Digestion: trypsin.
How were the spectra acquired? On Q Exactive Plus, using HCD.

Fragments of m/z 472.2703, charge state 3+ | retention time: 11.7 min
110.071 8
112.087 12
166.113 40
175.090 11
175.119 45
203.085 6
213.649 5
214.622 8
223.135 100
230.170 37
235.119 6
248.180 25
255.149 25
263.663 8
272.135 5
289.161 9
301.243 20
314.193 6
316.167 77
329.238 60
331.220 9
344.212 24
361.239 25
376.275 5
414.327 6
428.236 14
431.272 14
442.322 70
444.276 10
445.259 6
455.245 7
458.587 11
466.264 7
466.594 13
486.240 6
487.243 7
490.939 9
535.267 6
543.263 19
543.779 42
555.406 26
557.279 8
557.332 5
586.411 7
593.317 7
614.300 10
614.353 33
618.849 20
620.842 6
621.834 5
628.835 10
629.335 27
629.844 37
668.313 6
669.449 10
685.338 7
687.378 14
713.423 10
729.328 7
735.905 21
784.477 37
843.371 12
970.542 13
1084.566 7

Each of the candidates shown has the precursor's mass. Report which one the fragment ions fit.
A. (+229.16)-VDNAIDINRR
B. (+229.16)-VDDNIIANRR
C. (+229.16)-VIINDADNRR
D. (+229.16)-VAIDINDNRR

The answer is C, (+229.16)-VIINDADNRR. Matched b and y ions per candidate: 11 for A, 10 for B, 14 for C and 10 for D.

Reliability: 99%
Peak annotations:
112.09  Imm-R-NH3
166.11  y2²⁺
175.12  y1
214.62  y3-NH3²⁺
223.14  y3²⁺
230.17  intact tag
272.14  y4-NH3²⁺
301.24  a1
314.19  y2-NH3
316.17  y5²⁺
329.24  b1
331.22  y2
414.33  a2
428.24  y3-NH3
442.32  b2
445.26  y3
466.26  parent-H2O³⁺
466.59  parent-NH3³⁺
487.24  y8²⁺
535.27  y9-NH3²⁺
543.26  y4-NH3
555.41  b3
614.30  y5-NH3
620.84  b9²⁺
669.45  b4
729.33  y6-NH3
784.48  b5
843.37  y7-NH3
970.54  b7